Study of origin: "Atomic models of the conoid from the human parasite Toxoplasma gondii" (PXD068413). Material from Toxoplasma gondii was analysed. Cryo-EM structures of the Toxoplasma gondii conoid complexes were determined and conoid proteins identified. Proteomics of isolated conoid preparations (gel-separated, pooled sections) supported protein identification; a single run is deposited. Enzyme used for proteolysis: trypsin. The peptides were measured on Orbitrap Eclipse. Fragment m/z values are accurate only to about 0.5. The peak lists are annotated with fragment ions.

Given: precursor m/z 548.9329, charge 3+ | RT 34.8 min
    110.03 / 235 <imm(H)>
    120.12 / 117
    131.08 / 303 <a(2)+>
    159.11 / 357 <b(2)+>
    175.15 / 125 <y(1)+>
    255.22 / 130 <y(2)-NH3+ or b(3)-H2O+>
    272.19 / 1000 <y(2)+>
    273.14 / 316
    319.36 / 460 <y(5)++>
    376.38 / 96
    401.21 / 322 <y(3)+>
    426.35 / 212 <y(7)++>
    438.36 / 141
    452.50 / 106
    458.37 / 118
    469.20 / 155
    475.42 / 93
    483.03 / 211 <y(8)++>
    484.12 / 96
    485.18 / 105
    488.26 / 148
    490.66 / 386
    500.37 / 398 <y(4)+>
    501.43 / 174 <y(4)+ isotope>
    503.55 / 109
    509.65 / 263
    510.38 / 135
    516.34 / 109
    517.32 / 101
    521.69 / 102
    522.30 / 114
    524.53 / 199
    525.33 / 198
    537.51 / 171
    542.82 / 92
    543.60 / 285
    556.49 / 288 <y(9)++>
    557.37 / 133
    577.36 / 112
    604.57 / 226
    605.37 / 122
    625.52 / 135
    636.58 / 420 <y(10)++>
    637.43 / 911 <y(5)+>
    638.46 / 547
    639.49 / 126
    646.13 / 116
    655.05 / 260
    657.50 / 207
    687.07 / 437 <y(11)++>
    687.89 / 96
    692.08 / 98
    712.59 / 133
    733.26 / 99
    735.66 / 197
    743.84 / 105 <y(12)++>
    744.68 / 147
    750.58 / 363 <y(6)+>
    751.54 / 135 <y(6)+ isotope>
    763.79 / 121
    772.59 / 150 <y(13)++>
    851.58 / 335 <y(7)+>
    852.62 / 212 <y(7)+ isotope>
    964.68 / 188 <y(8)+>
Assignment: TGNTC[Carbamidomethyl]M[Oxidation]LTIHVEPR
Estimated confidence: 99%
Precursor mass error: +0.6 ppm
Share of listed intensity explained: 53%
Backbone bonds with an ion: 13 of 13
Source protein: SAG-related sequence SRS29C (SRS29C, A0A125YHM6)
Residues: 173-186
Measured neutral mass: 1643.777 Da
Order not fixed by the main ion series: none